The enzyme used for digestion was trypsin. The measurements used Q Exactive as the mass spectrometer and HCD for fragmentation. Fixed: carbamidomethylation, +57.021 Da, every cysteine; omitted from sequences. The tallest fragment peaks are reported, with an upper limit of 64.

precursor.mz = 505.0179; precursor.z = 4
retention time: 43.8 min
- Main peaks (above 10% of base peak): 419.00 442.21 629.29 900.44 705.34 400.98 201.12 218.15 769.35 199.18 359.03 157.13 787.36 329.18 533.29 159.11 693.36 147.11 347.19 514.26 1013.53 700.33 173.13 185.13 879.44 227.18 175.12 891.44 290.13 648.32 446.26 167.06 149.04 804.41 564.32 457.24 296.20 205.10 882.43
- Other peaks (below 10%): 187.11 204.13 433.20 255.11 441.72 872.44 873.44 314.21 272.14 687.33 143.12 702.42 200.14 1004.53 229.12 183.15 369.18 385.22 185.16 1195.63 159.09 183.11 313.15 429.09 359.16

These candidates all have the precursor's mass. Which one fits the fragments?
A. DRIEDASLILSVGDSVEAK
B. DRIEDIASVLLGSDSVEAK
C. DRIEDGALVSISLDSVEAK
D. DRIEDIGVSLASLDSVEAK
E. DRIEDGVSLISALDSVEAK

A

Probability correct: 0.99
Peak identities: y1 at 147.11; int. SV-CO at 159.11; int. SV at 187.11; int. LI-CO at 199.18; y2-H2O at 200.14; y2-NH3 at 201.12; y2 at 218.15; int. LI at 227.18; int. VE at 229.12; b2-NH3 at 255.11; b2 at 272.14; int. SLI-H2O at 296.20; int. SLI at 314.21; y3-H2O at 329.18; y3 at 347.19; int. SVGD at 359.16; b3 at 385.22; b8-H2O++ at 441.72; b8-NH3++ at 442.21; y4 at 446.26; b4 at 514.26; y5 at 533.29; b5 at 629.29; y6 at 648.32; y7-H2O at 687.33; b6 at 700.33; y7 at 705.34; b7-H2O at 769.35; b7 at 787.36; y8 at 804.41; a8 at 872.44; y9-H2O at 873.44; b8-H2O at 882.43; y9 at 891.44; b8 at 900.44; y10 at 1004.53; b9 at 1013.53; b11-H2O at 1195.63